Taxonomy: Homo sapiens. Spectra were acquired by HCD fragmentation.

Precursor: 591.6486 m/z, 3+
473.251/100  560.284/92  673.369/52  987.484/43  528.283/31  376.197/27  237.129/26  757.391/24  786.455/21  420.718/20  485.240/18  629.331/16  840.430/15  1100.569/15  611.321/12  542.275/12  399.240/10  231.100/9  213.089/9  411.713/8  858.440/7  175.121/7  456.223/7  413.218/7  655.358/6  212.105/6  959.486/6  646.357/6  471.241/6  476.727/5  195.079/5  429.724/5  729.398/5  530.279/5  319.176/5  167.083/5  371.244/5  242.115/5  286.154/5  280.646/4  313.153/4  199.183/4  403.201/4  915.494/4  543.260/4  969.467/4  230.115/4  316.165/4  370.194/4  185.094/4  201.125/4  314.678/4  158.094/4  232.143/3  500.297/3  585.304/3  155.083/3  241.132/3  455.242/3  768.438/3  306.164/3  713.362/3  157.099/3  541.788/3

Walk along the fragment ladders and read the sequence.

The 3+ precursor at m/z 591.6486 corresponds to a neutral mass of 1771.924 Da.

y series, C-terminal residue first, counted from water plus a proton (19.018):
y1 175.121: +156.103 = R
y2 232.143: +57.022 = G
y3 319.176: +87.033 = S
y4 376.197: +57.021 = G
y5 473.251: +97.054 = P
y6 560.284: +87.033 = S
y7 673.369: +113.085 = L/I
y8 786.455: +113.086 = L/I
y9 915.494: +129.039 = E
Subtract the last y ion from the whole peptide (MH+): 857.44 = unidentified residues

b ladder, starting at 1.007 for a proton, read from the N-terminus:
b2 286.154: +285.147 = a gap that could be E + R, or V + W
b3 399.240: +113.086 = L/I
b4 528.283: +129.043 = E
b5 629.331: +101.048 = T
b6 757.391: +128.060 = Q
b7 858.440: +101.049 = T
b8 987.484: +129.044 = E
b9 1100.569: +113.085 = L/I

So far the sequence reads [285.147]LETQTELLSPGSGR, with masses in place of the unread parts. L stands for leucine or isoleucine, which have the same mass.

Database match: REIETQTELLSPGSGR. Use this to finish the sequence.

285.147: RE, 285.144 by calculation
Whole peptide: calculated 1771.906 Da, measured 1771.924.

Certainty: confident
Annotated peaks:
  155.08 internal PG
  157.10 internal SP-CO
  158.09 y1-NH3
  167.08 internal SP-H2O
  175.12 y1
  185.09 internal SP
  201.13 internal LS
  212.11 internal TQ-H2O
  213.09 internal ET-H2O
  230.12 internal TQ
  231.10 internal ET
  232.14 y2
  237.13 y5(2+)
  242.12 internal SPG
  280.65 y6(2+)
  286.15 b2
  306.16 b5-H2O(2+)
  319.18 y3
  370.19 b6-H2O(2+)
  371.24 a3
  376.20 y4
  399.24 b3
  420.72 b7-H2O(2+)
  429.72 b7(2+)
  455.24 y5-H2O
  456.22 y5-NH3
  473.25 y5
  485.24 b8-H2O(2+)
  528.28 b4
  541.79 b9-H2O(2+)
  542.28 y6-H2O
  543.26 y6-NH3
  560.28 y6
  611.32 b5-H2O
  629.33 b5
  655.36 y7-H2O
  673.37 y7
  729.40 a6
  757.39 b6
  768.44 y8-H2O
  786.46 y8
  840.43 b7-H2O
  858.44 b7
  915.49 y9
  959.49 a8
  969.47 b8-H2O
  987.48 b8
  1100.57 b9